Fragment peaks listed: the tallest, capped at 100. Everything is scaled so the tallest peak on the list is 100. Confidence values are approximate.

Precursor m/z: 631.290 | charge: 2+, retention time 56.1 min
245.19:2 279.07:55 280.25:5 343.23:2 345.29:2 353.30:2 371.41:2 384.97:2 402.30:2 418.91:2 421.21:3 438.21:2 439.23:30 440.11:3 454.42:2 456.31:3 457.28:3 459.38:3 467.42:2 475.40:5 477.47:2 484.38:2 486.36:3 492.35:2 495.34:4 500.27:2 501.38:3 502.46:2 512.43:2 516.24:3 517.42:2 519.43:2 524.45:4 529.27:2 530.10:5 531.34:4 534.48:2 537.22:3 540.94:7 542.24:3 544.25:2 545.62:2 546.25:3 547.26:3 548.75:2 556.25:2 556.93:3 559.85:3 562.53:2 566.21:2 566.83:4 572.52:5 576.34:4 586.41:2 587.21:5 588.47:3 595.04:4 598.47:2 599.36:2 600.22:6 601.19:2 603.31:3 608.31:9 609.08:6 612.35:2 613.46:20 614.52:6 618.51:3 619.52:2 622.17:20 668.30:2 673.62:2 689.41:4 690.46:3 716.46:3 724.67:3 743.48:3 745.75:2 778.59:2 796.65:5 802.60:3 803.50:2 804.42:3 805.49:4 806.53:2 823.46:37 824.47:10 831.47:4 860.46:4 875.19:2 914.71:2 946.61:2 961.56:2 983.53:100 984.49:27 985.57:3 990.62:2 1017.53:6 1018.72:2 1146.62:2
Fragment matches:
| m/z | ion |
|---|---|
| 279.07 | y2+ |
| 439.23 | y3+ |
| 804.42 | y6+ |
| 1017.53 | y9+ |
| 245.19 | b2+ |
| 823.46 | b8+ |
| 983.53 | b9+ |
| 421.21 | y3-H2O+ |
| 805.49 | b8-H2O+ |
| 622.17 | precursor-H2O++ |
| 440.11 | y3+ M+1 |
| 806.53 | b8-H2O+ M+1 |
| 824.47 | b8+ M+1 |
| 984.49 | b9+ M+1 |
| 1018.72 | y9+ M+1 |
Putative IDs:
1) LMAAAHEVC[Carbamidomethyl]PY (prob. 0.99)
PTMs: carbamidomethylation on C9
Monoisotopic mass: 1260.5631 Da
Matched intensity: 53%
Protein match: Organic hydroperoxide resistance protein (ohr, Q1DEK0)
Residues: 119-129
Species: Myxococcus xanthus
Peptide ends: one end was not made by the enzyme
Order not shown by the fragments: L1-M2, H6-V8, P10-Y11

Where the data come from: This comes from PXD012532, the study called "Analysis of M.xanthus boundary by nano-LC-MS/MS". The sample comes from Myxococcus xanthus DK 1622. Proteins were subjected to digestion with trypsin. Fragmentation was carried out by CID, with LTQ Orbitrap Velos as the instrument. MS2 resolution: low (0.5 m/z tolerance).